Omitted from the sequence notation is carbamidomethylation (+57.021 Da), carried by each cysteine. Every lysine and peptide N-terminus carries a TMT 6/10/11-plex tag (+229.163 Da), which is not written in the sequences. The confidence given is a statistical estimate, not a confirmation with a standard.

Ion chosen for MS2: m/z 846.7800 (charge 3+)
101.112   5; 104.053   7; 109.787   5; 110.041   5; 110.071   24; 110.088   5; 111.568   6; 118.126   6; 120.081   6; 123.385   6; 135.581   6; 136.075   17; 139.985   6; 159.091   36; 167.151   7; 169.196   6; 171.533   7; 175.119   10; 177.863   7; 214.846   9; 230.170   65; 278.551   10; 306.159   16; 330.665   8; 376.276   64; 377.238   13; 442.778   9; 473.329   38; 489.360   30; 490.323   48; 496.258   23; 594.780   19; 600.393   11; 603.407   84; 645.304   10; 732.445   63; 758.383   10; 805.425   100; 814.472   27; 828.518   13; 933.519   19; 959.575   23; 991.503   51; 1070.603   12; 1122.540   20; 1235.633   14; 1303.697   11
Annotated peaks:
  805.425 b6
  230.170 tag ion
  376.276 y1
  732.445 y4
  991.503 b7
  159.091 Imm-W
  489.360 y2
  959.575 y6
  1122.540 b8
  1235.633 b9
  1070.603 y7-NH3
  1303.697 y9
  600.393 y3-H2O
  104.053 Imm-M
Hits:
1. ATTSTNWMLESQNINELK	high, 90%
PTMs: only the fixed ones | Chemical formula: C104[13C]8H182N26[15N]2O36S | Explained intensity: 51% | Backbone bonds with an ion: 8 of 17 | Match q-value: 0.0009 | From protein: Peroxisomal membrane protein PEX14 (PEX14, A0ABI8A219) | Residues: 196-213 | Precursor neutral mass: 2537.318 Da | Residues whose order the peaks leave open: A1-N6, E10-Q12, N13-I14, N15-E16

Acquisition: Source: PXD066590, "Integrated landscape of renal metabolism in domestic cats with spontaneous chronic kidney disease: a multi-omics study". The sample comes from Felis catus. Sample conditions: material: kidney medulla. The protease here was trypsin. The instrument used was Orbitrap Fusion Lumos.